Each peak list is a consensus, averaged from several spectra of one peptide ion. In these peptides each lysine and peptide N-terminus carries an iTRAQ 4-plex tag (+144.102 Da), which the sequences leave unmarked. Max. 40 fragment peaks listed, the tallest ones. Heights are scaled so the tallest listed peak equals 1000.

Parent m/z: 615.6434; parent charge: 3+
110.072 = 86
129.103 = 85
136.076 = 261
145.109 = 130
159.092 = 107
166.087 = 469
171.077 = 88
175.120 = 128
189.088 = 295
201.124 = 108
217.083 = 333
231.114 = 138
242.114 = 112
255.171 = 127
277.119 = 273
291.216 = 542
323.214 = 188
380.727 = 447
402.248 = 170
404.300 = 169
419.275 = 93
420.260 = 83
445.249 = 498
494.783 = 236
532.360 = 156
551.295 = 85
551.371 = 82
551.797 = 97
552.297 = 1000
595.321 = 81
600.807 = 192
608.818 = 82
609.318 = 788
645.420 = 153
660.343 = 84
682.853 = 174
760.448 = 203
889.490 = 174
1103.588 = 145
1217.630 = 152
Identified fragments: 166.087 is y1+; 645.420 is b3+; 323.214 is b3++; 760.448 is b4+; 380.727 is b4++; 889.490 is b5+; 445.249 is b5++; 494.783 is b6++; 1103.588 is b7+; 552.297 is b7++; 1217.630 is b8+; 609.318 is b8++; 682.853 is b9++; 277.119 is y2-H2O+; 600.807 is b8-NH3++; 189.088 is int(SE-CO); 217.083 is int(SE); 145.109 is whole tag
Leading candidate: KIDDEVDNFVSEF (prob. 99%)
PTMs: only the fixed ones
Intensity explained: 66%
Bond coverage: 8 of 12

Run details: The sample was taken from Plasmodium falciparum. The fragmentation method was HCD.